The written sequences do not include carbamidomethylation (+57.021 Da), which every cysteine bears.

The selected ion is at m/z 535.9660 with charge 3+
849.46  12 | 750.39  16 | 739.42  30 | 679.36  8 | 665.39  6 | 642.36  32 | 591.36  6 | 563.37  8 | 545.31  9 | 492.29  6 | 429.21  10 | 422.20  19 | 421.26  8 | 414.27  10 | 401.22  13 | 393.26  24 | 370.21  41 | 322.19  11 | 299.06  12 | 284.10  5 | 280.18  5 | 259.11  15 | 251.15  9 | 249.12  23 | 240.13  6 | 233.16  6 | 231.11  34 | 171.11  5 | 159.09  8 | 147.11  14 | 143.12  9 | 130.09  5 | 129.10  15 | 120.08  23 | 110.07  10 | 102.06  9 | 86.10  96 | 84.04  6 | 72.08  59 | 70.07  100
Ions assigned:
  70.07 imm. P
  72.08 imm. V
  84.04 imm. E-H2O
  86.10 imm. L/I
  102.06 a1+
  110.07 imm. H
  120.08 imm. F
  129.10 y1-H2O+
  130.09 y1-NH3+
  143.12 int(GL-CO)
  147.11 y1+
  171.11 int(GL)
  249.12 a2+
  251.15 int(LH)
  259.11 b2-H2O+
  322.19 int(LHA)
  370.21 y7++
  414.27 y4+
  421.26 int(GLLH)
  429.21 b4-H2O+
  545.31 y5+
  642.36 y6+
  665.39 y13++
  679.36 b6-H2O+
  739.42 y7+
  750.39 b7-H2O+
  849.46 b8-H2O+
Leading candidate: EFGLLHAVPPMGPLK
Chance of being right: 0.90
PTMs: none
Molecular formula: C76H120N18O18S
Calculated mass: 1604.8749 Da
Share of listed intensity explained: 80%
Cleavages seen: 6 of 14
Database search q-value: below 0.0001
Stretches of unproven order: E1-F2, G3-V8, G12-L14

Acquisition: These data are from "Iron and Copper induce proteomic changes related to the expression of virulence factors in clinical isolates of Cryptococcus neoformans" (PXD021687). The sample material stems from Cryptococcus neoformans VNI. Sample details: strain: clinical isolate 2807 (VNI); material: cytoplasmic protein extract of yeast cells; medium: minimal medium. The peptides come from proteins digested with trypsin. Analysis was carried out on Q Exactive HF.